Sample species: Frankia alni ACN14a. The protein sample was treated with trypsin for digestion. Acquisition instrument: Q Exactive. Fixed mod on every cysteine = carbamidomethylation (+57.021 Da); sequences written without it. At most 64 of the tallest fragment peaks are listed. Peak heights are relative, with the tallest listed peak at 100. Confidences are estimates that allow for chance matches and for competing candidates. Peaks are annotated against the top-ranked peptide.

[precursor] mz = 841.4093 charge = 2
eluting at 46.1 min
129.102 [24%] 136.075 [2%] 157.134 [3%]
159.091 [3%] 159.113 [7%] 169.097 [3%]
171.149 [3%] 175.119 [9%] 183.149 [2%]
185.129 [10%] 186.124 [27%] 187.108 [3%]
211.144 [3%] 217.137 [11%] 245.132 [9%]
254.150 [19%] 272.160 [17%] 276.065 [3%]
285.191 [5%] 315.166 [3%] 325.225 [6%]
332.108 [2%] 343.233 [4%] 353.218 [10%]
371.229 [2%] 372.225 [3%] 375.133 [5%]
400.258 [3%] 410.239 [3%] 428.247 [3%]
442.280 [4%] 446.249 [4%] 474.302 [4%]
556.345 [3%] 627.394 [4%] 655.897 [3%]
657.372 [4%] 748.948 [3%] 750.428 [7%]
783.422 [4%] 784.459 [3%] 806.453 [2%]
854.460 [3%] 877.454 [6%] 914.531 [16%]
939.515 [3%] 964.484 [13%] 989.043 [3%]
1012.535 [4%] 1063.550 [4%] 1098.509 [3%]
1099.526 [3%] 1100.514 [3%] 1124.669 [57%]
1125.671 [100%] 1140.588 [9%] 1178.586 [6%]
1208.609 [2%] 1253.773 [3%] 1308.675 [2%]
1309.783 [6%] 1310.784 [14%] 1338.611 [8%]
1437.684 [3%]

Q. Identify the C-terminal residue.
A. Arginine, i.e. R.

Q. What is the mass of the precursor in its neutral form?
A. The neutral mass is 1680.804 Da, from (m/z − 1.00728) × 2.

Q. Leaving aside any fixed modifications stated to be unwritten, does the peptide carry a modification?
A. Nope.

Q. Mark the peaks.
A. y1 = 175.119, y4 = 442.280, y7 = 657.372, y9 = 877.454, y10 = 964.484, y11 = 1063.550, y12 = 1178.586, y13 = 1338.611, y14 = 1437.684, b2 = 245.132, a2 = 217.137, Y immonium = 136.075

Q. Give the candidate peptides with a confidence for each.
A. MIVCDVSGYGSAGPLR, very high

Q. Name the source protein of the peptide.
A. Alpha-methylacyl-CoA racemase (FRAAL3412, Q0RKA2), residues 148 to 163.

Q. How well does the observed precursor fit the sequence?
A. Computed m/z 841.4055, giving +4.6 ppm error.